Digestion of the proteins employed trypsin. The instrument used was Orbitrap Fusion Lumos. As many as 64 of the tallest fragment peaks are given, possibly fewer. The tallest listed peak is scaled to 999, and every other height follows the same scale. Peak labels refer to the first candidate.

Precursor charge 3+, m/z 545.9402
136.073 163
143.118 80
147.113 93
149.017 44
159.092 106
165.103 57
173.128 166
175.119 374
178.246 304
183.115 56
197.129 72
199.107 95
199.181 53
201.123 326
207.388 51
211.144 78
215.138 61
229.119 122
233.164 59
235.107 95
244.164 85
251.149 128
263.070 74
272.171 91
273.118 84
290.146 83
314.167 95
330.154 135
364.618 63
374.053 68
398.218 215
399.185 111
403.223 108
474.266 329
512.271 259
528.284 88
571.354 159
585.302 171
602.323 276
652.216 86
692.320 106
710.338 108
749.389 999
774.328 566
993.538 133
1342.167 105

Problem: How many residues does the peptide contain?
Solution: Residue count: 14.

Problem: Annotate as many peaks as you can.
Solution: y1 = 175.119; b2 = 199.107; int. DI-28 = 201.123; int. DI = 229.119; int. M[+15.9949]D = 263.070; y2-17 = 273.118; y2 = 290.146; int. EAL = 314.167; b4 = 399.185; y3 = 403.223; y4 = 474.266; b5 = 512.271; y5-17 = 585.302; y5 = 602.323; y12-18(2+) = 710.338; y6 = 749.389; b7 = 774.328

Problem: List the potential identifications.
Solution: PTEALM[+15.9949]DIFQAIDR, 0.99